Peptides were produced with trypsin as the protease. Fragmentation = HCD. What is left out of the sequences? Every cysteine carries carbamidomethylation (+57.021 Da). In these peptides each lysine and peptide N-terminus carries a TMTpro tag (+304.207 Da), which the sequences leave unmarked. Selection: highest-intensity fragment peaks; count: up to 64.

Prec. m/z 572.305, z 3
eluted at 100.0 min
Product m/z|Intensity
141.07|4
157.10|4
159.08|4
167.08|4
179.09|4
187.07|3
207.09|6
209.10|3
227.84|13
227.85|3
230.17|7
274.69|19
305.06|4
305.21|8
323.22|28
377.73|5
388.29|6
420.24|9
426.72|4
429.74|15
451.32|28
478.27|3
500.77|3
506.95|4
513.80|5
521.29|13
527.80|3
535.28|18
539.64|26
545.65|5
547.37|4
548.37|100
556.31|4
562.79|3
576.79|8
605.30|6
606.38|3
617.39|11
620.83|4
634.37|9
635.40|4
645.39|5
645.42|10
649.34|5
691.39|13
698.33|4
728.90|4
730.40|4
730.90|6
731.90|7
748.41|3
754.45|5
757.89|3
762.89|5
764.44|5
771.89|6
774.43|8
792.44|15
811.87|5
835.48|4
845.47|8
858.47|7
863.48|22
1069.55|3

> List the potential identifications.
1. DTLGTAHS[Phospho]PK: 99%

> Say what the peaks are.
y1 (451.32) | y2 (548.37) | y2++ (274.69) | y4++ (426.72) | b1 (420.24) | b2 (521.29) | b3 (634.37) | b4 (691.39) | b5 (792.44) | b6 (863.48) | b7++ (500.77) | y3-H3PO4 (617.39) | y4-H3PO4 (754.45) | y4-H3PO4++ (377.73) | b5-H2O (774.43) | b6-H2O (845.47) | b8-H3PO4 (1069.55) | b8-H3PO4++ (535.28) | a3 (606.38) | a5 (764.44) | a6 (835.48) | parent-H3PO4+++ (539.64) | internal-GT-H2O (141.07) | internal-GT (159.08) | internal-AH (209.10) | internal-HS[Phospho] (305.06) | whole tag (305.21)

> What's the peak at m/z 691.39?
The identity of the m/z 691.39 peak is b4: the first 4 residues (DTLG), charge 1+.

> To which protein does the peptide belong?
Probable E3 ubiquitin-protein ligase IRF2BPL (IRF2BPL, Q9H1B7), residues 632 to 641.

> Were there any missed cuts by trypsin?
Missed cleavages: none.

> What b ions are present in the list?
b1, b2, b3, b4, b5, b6 and b7.